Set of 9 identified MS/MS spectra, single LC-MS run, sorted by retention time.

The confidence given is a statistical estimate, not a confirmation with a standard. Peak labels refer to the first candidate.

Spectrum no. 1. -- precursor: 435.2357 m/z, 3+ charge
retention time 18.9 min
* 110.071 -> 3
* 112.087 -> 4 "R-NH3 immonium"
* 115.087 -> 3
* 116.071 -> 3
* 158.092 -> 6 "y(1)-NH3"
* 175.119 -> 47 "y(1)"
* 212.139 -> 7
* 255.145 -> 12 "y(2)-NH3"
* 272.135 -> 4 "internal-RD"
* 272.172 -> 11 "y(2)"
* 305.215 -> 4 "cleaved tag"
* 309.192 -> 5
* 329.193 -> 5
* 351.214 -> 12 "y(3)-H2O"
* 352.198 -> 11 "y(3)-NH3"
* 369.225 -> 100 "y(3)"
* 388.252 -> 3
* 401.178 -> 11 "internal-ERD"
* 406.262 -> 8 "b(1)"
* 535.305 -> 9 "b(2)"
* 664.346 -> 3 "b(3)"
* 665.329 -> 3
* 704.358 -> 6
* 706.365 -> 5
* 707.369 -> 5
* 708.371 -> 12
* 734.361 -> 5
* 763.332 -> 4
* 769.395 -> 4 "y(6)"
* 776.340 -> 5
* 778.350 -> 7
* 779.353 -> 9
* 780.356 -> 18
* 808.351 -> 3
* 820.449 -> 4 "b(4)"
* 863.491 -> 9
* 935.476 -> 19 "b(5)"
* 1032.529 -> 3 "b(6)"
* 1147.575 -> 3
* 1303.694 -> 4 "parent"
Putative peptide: [+304.2071]-TEERDPPR 99%
Error: +0.0 ppm
Share of listed intensity explained: 69%
Cleavages seen: 7 of 7
Protein match: Eukaryotic translation initiation factor 3 subunit A (Eif3a, P23116)
Neutral mass: 1302.685 Da

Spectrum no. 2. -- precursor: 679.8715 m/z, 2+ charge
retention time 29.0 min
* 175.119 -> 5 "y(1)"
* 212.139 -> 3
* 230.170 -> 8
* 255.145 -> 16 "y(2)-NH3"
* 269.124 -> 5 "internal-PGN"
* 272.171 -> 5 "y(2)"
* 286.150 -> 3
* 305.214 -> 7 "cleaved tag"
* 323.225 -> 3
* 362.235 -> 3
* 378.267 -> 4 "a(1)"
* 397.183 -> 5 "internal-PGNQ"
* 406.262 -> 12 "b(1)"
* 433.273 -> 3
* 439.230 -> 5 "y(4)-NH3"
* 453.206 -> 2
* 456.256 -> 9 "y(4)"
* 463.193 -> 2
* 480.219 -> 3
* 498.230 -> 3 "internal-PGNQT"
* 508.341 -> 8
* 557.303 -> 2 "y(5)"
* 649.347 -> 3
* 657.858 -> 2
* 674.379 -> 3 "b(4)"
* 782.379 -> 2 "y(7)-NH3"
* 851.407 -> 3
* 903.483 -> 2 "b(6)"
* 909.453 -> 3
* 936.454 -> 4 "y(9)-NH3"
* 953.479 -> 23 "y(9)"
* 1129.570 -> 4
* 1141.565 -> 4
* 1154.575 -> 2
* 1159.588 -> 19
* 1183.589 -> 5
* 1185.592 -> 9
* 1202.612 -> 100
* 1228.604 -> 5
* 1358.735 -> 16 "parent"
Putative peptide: [+304.2071]-TPGNQTPSPR 99%
Error: +0.7 ppm
Share of listed intensity explained: 39%
Cleavages seen: 6 of 9
Protein match: Probable ATP-dependent RNA helicase DDX20 (Ddx20, Q9JJY4)
Neutral mass: 1357.728 Da

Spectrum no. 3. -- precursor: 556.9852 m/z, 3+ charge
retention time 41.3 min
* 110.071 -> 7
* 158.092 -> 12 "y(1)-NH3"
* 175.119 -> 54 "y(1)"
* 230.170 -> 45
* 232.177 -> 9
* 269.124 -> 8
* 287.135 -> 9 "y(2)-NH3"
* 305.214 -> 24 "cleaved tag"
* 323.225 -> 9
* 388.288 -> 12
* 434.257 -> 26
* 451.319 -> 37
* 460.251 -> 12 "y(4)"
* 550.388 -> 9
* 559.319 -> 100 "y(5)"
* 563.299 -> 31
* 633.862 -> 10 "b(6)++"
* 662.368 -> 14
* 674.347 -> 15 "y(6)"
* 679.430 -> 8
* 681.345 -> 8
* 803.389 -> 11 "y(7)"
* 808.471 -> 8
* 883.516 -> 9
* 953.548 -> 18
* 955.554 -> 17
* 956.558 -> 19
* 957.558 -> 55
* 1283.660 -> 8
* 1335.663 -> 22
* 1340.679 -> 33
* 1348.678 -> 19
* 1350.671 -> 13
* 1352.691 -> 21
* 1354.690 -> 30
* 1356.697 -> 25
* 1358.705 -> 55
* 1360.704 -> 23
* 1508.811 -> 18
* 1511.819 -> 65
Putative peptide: [+304.2071]-K[+304.2071]EEDVGVER 98%
Error: -0.1 ppm
Share of listed intensity explained: 27%
Cleavages seen: 6 of 8
Protein match: Zinc finger CCCH domain-containing protein 13 (Zc3h13, E9Q784)
Neutral mass: 1667.934 Da

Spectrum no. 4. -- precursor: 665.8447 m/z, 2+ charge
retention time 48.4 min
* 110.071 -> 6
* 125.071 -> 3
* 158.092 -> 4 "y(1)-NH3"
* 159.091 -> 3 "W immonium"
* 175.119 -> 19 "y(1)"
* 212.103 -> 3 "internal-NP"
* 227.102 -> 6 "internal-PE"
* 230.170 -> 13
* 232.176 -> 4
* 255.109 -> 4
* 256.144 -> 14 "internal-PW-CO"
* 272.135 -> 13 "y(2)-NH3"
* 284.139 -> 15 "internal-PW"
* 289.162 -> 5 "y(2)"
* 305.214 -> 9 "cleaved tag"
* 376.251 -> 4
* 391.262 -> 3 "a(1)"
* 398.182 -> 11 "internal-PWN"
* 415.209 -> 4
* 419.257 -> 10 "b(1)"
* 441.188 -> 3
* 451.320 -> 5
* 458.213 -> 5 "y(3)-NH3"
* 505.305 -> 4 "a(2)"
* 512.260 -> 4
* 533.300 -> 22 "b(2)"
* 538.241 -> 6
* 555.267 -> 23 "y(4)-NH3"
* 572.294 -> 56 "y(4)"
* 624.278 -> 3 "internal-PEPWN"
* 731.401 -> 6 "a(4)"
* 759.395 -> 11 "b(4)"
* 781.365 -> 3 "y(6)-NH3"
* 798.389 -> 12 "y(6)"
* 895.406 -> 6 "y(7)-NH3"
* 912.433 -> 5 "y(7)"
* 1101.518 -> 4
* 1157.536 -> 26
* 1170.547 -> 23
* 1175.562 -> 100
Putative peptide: [+304.2071]-NNPEPWNR 99%
Error: -0.1 ppm
Share of listed intensity explained: 56%
Cleavages seen: 5 of 7
Protein match: NADH dehydrogenase [ubiquinone] 1 alpha subcomplex subunit 4-like 2 (Ndufa4l2, Q4FZG9)
Neutral mass: 1329.675 Da

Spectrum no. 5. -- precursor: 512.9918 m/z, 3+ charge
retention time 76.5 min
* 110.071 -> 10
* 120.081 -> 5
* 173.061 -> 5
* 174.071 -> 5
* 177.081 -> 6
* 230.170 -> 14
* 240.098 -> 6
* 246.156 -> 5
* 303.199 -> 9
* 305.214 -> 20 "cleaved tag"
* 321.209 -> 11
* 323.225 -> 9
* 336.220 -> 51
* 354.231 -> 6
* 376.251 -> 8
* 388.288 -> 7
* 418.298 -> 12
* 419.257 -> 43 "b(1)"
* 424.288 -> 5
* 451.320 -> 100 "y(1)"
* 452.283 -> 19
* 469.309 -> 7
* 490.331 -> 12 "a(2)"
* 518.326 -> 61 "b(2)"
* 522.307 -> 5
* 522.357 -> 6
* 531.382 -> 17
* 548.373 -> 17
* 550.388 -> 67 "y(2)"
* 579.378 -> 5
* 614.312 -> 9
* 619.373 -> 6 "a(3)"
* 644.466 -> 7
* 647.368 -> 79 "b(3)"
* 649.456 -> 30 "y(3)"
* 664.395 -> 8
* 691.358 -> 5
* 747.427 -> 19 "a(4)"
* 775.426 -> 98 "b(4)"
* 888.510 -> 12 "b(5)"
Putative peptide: [+304.2071]-NVEQIVVK[+304.2071] 99%
Error: +0.2 ppm
Share of listed intensity explained: 66%
Cleavages seen: 7 of 7
Protein match: HEAT repeat-containing protein 1 (Heatr1, G3X9B1)
Neutral mass: 1535.954 Da

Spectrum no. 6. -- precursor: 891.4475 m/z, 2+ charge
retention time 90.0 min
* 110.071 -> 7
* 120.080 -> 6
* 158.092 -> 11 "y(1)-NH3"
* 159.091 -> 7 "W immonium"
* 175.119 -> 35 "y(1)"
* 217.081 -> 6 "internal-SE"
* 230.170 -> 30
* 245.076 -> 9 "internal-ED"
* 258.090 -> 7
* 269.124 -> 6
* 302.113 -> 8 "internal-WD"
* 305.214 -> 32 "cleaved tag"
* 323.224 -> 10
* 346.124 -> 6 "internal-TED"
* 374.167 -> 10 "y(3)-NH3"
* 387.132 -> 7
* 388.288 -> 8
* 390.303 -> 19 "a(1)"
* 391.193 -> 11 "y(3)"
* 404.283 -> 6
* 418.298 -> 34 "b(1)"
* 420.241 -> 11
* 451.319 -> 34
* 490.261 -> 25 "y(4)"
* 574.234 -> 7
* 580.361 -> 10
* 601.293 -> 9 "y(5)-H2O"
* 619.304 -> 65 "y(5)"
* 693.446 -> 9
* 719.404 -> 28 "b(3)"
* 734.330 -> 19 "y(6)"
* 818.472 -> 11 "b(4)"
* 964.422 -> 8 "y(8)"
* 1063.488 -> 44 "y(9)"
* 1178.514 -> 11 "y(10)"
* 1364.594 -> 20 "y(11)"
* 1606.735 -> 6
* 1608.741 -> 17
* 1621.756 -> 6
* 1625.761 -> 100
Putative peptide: [+304.2071]-LWDVTEDEVSER 99%
Error: +0.0 ppm
Share of listed intensity explained: 60%
Cleavages seen: 9 of 11
Protein match: Protein odr-4 homolog (Odr4, Q4PJX1)
Neutral mass: 1780.880 Da

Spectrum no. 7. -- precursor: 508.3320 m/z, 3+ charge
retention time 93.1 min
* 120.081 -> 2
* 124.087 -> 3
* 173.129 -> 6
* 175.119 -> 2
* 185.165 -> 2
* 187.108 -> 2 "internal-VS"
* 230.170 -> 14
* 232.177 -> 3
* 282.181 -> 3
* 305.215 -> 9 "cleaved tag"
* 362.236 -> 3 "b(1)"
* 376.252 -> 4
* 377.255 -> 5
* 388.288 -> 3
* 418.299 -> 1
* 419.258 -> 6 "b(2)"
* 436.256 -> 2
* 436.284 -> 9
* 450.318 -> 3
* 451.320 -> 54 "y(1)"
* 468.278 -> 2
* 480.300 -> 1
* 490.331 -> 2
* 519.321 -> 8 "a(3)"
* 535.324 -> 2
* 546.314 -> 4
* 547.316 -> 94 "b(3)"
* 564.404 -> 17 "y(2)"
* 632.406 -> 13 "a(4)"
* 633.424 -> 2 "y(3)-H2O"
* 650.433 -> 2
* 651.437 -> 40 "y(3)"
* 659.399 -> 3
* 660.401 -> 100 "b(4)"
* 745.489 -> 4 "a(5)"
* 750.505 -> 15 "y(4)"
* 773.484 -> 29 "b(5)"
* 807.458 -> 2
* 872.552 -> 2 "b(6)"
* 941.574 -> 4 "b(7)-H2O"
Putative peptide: [+304.2071]-GGQLLVSLK[+304.2071] 99%
Error: +0.1 ppm
Share of listed intensity explained: 84%
Cleavages seen: 8 of 8
Protein match: U3 small nucleolar RNA-associated protein 15 homolog (Utp15, Q8C7V3)
Neutral mass: 1521.974 Da

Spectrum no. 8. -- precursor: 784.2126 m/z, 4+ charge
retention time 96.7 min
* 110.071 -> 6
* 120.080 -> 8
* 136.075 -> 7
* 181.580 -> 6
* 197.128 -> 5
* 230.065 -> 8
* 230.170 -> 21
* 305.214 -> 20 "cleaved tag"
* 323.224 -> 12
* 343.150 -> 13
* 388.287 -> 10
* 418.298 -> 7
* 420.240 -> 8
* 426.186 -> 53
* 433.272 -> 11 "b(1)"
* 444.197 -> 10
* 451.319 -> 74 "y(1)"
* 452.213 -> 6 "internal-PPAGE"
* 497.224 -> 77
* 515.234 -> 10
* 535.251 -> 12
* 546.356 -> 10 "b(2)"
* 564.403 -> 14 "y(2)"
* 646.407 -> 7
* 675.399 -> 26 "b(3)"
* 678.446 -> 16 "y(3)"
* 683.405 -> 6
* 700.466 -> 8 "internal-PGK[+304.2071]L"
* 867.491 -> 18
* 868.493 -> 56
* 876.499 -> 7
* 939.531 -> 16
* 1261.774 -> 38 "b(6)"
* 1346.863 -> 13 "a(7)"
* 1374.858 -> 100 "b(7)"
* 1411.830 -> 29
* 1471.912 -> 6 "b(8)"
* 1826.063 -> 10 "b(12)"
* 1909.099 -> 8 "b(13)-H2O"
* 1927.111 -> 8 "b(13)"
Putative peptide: [+304.2071]-QLEPGK[+304.2071]LPPAGETVTESLNLK[+304.2071] 99%
Error: -0.1 ppm
Share of listed intensity explained: 47%
Cleavages seen: 11 of 20
Protein match: Coiled-coil domain-containing protein 86 (Ccdc86, Q9JJ89)
Neutral mass: 3132.821 Da

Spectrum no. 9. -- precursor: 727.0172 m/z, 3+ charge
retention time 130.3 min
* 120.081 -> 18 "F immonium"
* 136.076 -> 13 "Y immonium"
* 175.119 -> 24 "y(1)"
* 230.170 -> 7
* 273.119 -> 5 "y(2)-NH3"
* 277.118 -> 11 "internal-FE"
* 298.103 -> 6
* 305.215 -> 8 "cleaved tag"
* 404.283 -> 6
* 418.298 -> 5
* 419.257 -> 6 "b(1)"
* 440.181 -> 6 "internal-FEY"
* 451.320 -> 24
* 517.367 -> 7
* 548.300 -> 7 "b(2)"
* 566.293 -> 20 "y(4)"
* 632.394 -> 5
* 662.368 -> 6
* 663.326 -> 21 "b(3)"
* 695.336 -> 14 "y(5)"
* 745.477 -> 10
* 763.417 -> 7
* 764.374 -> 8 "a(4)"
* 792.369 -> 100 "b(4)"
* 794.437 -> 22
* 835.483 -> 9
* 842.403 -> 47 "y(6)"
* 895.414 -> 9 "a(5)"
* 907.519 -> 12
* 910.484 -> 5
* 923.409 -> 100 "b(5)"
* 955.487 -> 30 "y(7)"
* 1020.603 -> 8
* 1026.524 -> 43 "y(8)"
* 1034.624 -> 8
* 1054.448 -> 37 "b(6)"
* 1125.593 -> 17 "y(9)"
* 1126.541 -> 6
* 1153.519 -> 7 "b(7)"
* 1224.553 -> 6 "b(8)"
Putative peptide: [+304.2071]-NEDEMMVAIFEYIDR 99%
Error: -0.0 ppm
Share of listed intensity explained: 78%
Cleavages seen: 12 of 14
Protein match: 5'-3' exoribonuclease 2 (Xrn2, Q9DBR1)
Neutral mass: 2178.030 Da

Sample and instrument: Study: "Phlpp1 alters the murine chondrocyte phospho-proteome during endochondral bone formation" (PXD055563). The sample was obtained from Mus musculus. The sample: material: chondrocytes; extract: total protein (unenriched); fraction: 07. Digestion: trypsin. MS used: Orbitrap Fusion Lumos.